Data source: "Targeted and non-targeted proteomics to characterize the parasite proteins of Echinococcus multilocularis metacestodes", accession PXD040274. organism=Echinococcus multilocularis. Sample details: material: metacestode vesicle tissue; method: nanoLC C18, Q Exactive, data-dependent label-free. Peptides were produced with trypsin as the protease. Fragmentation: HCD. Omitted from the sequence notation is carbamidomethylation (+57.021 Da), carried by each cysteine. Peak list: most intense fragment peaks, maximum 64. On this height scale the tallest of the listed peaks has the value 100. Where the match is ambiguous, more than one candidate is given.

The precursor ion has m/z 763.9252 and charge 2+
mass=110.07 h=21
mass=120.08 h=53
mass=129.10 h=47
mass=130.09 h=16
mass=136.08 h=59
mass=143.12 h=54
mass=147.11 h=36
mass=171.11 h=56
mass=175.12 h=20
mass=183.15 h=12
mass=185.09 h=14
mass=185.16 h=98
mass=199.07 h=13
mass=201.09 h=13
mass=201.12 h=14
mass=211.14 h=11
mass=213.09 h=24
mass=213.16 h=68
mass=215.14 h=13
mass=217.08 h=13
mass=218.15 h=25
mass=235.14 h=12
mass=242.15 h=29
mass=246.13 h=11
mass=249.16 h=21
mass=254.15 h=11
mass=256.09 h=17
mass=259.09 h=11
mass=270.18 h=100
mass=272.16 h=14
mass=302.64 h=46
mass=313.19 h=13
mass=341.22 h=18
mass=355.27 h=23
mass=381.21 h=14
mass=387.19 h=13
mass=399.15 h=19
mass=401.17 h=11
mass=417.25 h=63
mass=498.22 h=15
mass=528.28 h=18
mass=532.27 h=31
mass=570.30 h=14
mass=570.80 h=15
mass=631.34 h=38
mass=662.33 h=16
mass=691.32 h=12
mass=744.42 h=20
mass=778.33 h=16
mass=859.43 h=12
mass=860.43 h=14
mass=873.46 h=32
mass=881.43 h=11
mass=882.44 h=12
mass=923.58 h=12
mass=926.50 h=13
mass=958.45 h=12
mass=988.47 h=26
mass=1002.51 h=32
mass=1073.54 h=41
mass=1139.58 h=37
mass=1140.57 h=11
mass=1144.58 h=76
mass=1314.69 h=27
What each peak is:
- 129.10: y1-H2O
- 130.09: y1-NH3
- 147.11: y1
- 185.16: a2
- 201.09: int(AE)
- 213.16: b2
- 242.15: int(GIA)
- 259.09: int(EE)
- 270.18: b3
- 313.19: int(GIAA)
- 341.22: int(VGIA)
- 401.17: int(AAEE)
- 417.25: y4
- 532.27: y5
- 631.34: y6
- 744.42: y7
- 873.46: y8
- 1002.51: y9
- 1073.54: y10
- 1144.58: y11
- 1314.69: y13
Match: LVGIAAEEIVDGNVK
Confidence: confident
Chemical formula: C67H115N17O23 | Calculated mass: 1525.8352 Da | Precursor mass error: +0.4 ppm | Explained intensity: 49% | Protein's organism: Echinococcus multilocularis | Observed mass: 1525.836 Da | Residues the ladder does not order: L1-V2, G12-V14
Probable second peptide in the scan: LGTDPDADVIFYAK/2 at m/z 762.88, with b2 171.11, y2 218.15, b3 272.16, y3 381.21, y4 528.28, y8 926.50